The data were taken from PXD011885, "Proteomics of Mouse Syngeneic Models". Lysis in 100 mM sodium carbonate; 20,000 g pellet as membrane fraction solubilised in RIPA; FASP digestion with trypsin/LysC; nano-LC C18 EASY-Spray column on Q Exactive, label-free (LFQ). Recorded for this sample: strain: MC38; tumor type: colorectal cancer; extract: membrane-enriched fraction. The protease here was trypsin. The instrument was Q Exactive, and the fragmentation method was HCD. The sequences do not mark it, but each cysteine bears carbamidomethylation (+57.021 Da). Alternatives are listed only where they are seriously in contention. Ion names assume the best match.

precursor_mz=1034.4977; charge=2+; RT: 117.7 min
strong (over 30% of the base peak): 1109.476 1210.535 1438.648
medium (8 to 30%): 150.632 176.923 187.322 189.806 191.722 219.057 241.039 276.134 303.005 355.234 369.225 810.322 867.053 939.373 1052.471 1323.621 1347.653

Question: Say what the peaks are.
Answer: y6 (810.322) | y7 +E (939.373) | y8 +I (1052.471) | y9 +G (1109.476) | y10 +T (1210.535) | y11 +L (1323.621) | y12 +D (1438.648) | b3 +LLQ (355.234)

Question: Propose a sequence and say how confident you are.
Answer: LLQFQDLTGIESMEQCR
Confidence: almost certain, 99%

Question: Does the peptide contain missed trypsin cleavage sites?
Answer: The peptide contains none.